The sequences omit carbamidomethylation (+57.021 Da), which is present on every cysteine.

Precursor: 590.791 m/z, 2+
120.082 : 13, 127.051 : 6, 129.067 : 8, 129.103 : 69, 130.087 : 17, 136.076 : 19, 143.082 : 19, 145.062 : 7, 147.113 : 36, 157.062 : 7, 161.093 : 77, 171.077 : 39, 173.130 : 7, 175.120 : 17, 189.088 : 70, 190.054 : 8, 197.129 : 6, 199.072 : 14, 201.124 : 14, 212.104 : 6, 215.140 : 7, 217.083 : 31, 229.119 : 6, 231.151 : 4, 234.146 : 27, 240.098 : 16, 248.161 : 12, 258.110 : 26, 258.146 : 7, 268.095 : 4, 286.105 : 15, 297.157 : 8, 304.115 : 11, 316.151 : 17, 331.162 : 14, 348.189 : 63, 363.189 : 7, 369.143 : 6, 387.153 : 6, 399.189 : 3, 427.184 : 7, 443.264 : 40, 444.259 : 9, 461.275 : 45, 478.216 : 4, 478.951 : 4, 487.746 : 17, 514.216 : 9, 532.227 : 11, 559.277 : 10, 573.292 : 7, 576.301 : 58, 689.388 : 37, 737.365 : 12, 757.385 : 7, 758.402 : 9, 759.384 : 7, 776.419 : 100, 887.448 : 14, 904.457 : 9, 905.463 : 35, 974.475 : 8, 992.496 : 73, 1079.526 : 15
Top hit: TSSESLDINSK
Confidence: almost certain, 99%
Mods: none
Elemental formula: C47H81N13O22
Calculated monoisotopic mass: 1179.5619 Da
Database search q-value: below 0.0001
Observed mass: 1179.567 Da
Order not shown by the fragments: none
Annotated peaks: 129.103 y1-H2O | 130.087 y1-NH3 | 147.113 y1 | 161.093 a2 | 171.077 b2-H2O | 173.130 int SL-CO | 189.088 b2 | 199.072 int SE-H2O | 201.124 int SL | 217.083 int SE | 229.119 int LD | 234.146 y2 | 258.110 b3-H2O | 286.105 int SSE-H2O | 304.115 int SSE | 316.151 int SLD | 331.162 y3-NH3 | 348.189 y3 | 387.153 b4-H2O | 443.264 y4-H2O | 461.275 y4 | 487.746 y9-H2O²⁺ | 559.277 y5-NH3 | 576.301 y5 | 689.388 y6 | 758.402 y7-H2O | 776.419 y7 | 887.448 y8-H2O | 905.463 y8 | 974.475 y9-H2O | 992.496 y9 | 1079.526 y10

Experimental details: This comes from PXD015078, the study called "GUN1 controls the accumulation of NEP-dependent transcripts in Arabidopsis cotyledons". Species: Arabidopsis thaliana. The sample: strain: Col-0; genotype: wild type; material: seedlings (cotyledons); treatment: none (no lincomycin); time: 6 days after sowing; extract: soluble protein fraction. Digestion enzyme: trypsin. MS used: Q Exactive.